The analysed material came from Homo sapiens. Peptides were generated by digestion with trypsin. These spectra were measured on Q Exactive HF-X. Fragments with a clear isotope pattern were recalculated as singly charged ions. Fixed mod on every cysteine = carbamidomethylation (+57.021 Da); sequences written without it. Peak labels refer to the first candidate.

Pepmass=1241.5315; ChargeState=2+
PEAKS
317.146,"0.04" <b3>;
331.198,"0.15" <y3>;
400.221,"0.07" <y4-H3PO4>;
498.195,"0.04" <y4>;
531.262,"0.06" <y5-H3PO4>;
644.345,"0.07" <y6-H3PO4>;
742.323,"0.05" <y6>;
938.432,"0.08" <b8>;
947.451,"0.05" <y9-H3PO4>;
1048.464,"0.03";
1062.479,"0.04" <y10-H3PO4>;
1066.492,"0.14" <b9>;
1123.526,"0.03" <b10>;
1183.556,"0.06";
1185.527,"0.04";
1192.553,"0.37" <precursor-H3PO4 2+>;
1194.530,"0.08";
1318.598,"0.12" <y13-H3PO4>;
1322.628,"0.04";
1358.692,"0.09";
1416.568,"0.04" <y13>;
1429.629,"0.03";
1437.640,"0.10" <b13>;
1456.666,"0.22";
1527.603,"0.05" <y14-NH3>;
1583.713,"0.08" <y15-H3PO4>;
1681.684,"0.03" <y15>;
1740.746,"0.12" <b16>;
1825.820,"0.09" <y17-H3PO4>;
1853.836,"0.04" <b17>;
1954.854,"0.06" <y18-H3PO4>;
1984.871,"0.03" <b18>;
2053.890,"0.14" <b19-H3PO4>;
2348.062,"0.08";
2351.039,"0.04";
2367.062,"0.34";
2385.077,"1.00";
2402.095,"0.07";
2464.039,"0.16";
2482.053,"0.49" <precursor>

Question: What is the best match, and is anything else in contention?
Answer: STQIENQHQGAQDTSDLMS[Phospho]PSK
Confidence: near certain, 99%

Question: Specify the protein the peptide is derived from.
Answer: Integrator complex subunit 10 (INTS10, Q9NVR2), residues 213 to 234.

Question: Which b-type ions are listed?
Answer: b3, b8, b9, b10, b13, b16, b17 and b18.

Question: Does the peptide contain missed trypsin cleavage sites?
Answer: Count: 0.